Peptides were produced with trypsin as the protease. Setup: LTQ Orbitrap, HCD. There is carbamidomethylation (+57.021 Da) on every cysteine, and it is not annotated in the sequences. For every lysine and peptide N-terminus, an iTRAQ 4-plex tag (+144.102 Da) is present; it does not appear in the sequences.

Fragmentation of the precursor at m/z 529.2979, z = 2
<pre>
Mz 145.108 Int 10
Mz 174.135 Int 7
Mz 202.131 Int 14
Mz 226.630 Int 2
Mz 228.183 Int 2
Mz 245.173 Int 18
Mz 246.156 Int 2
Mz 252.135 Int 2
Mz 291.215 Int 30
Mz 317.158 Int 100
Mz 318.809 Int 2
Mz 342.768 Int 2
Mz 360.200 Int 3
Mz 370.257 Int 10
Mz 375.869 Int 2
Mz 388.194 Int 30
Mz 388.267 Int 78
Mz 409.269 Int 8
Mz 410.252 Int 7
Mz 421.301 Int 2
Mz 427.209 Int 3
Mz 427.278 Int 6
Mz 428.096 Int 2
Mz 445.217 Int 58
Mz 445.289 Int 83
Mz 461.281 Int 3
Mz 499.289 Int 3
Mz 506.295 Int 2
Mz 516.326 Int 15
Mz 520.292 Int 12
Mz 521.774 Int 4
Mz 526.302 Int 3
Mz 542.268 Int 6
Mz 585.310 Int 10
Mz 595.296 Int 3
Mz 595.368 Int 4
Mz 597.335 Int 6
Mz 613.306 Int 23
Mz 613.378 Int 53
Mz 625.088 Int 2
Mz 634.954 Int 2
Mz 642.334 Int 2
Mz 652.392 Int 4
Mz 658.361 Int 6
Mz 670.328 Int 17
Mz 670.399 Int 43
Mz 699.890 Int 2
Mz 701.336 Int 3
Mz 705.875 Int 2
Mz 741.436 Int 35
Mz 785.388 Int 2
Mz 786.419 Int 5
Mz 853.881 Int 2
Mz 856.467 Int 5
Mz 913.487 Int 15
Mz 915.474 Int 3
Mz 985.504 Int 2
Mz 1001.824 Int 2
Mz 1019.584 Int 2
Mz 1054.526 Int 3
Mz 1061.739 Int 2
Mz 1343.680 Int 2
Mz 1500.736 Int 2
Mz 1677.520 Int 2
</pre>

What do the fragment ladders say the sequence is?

The precursor, m/z 529.2979 with charge state 2+, has neutral mass 1056.581 Da.

y ions: C-terminus first, starting mass water plus a proton (19.018):
y1 291.215: +272.197 = K(+144.10)
y2 388.267: +97.052 = P
y3 445.289: +57.022 = G
y4 516.326: +71.037 = A
y5 613.378: +97.052 = P
y6 670.399: +57.021 = G
y7 741.436: +71.037 = A
y8 856.467: +115.031 = D
The whole peptide (MH+) lies 201.12 above the last y ion, matching G with the terminal +144.10

Reading the b ions from the N-terminus, with a proton (1.007) as the start:
b1 202.131: +201.124 = G with the terminal +144.10
b2 317.158: +115.027 = D
b3 388.194: +71.036 = A
b4 445.217: +57.023 = G
b5 542.268: +97.051 = P
b6 613.306: +71.038 = A
b7 670.328: +57.022 = G
The last b ion falls 369.25 short of MH+ minus water, which corresponds to perhaps K(+144.10) + P (order unknown)

We match the spectrum to GDAGPAGPK, calculated mass 1056.581 Da.

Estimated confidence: 0.99
Ion assignments: whole tag = 145.11; a1+ = 174.14; b1+ = 202.13; y1+ = 291.22; b2+ = 317.16; a3+ = 360.20; y2-H2O+ = 370.26; b3+ = 388.19; y2+ = 388.27; b4-H2O+ = 427.21; y3-H2O+ = 427.28; b4+ = 445.22; y3+ = 445.29; y4+ = 516.33; prec-H2O++ = 520.29; b5+ = 542.27; a6+ = 585.31; b6-H2O+ = 595.30; b6+ = 613.31; y5+ = 613.38; a7+ = 642.33; b7+ = 670.33; y6+ = 670.40; y7+ = 741.44; y8+ = 856.47